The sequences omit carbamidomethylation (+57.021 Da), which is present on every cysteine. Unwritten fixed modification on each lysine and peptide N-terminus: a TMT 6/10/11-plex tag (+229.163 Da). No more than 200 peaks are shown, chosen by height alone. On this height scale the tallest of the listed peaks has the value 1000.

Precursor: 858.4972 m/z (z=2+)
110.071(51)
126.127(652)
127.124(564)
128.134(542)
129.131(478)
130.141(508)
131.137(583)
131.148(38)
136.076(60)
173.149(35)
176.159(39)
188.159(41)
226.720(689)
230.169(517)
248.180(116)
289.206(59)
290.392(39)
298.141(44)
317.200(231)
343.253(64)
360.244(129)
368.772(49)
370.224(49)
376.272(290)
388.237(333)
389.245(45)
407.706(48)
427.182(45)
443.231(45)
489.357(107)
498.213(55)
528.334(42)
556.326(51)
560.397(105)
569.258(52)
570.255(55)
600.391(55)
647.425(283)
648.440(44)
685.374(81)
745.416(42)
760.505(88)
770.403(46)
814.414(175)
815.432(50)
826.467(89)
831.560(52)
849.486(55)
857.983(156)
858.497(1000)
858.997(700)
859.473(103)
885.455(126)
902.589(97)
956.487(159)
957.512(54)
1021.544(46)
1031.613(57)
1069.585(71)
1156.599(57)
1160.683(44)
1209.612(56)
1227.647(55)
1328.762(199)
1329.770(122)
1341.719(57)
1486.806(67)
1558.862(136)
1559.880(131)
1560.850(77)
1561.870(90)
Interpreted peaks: y1 +K 376.272, y2 +L 489.357, y3 +A 560.397, y4 +S 647.425, y5 +I 760.505, y6 +A 831.560, y7 +A 902.589, y8 +E 1031.613, y9 +E 1160.683, y11 +PA 1328.762, b1 +S 317.200, b2 +A 388.237, b4 +PA 556.326, b5 +E 685.374, b6 +E 814.414, b7 +A 885.455, b8 +A 956.487, b9 +I 1069.585, b10 +S 1156.599, b11 +A 1227.647, b2-H2O 370.224, b11-H2O 1209.612, a1 289.206, a2 360.244, a4 528.334, parent-H2O++ 849.486, parent++ 858.497, int(PAE) 298.141, int(PAEE) 427.182, int(PAEEA) 498.213, int(PAEEAA) 569.258, cleaved tag 230.169, reporter ion 126.127, reporter ion 127.124, reporter ion 128.134, reporter ion 129.131, reporter ion 130.141, reporter ion 131.137, reporter ion 131.148, b2 M+1 389.245, parent++ M+1 858.997, y11 M+1 1329.770
Best candidate: SAPAEEAAISALK [near certain]
Mods: only the fixed ones
Precursor mass error: -4.2 ppm
Intensity explained: 78%
Backbone bonds with an ion: 11 of 12
Peptide ends: one end was not made by the enzyme

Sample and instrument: The material is from Arabidopsis thaliana. Conditions of this sample: material: whole seedlings. The proteins were cleaved with trypsin. Fragmentation was carried out by HCD, with Q Exactive as the instrument.